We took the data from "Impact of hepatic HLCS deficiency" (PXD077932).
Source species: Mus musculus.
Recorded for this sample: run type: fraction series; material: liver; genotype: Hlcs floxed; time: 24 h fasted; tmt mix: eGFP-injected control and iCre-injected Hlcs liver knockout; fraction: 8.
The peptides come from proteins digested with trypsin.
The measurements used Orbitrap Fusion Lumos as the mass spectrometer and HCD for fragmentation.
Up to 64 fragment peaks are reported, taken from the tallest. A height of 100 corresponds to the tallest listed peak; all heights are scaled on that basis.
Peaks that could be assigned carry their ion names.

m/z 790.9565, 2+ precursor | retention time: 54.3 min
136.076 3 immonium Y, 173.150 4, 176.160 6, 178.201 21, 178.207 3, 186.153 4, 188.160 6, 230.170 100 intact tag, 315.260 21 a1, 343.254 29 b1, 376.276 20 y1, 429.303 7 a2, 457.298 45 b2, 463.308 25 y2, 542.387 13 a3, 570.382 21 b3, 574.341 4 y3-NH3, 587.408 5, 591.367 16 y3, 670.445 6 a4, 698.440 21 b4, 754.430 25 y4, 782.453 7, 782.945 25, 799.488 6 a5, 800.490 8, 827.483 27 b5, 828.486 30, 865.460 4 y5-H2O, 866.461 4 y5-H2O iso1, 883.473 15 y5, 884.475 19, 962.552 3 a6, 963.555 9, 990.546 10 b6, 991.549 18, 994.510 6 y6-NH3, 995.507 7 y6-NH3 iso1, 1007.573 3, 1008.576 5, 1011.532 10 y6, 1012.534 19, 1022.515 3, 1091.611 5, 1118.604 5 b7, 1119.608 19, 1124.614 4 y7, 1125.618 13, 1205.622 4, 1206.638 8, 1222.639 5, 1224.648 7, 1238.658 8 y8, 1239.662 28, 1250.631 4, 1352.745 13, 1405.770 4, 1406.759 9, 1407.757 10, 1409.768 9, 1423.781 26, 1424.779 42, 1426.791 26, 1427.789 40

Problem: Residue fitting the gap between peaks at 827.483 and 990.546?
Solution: gap=163.063; residue=tyrosine (Y); residue mass=163.063

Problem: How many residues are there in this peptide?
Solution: 9 amino acid residues.

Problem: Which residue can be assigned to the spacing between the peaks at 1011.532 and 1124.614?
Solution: The residue matching the gap of 113.082 is leucine or isoleucine (L/I), residue mass 113.084.

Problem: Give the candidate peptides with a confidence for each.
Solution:
1) (+229.16)-LNLQEYQSK(+229.16)	firm, 99%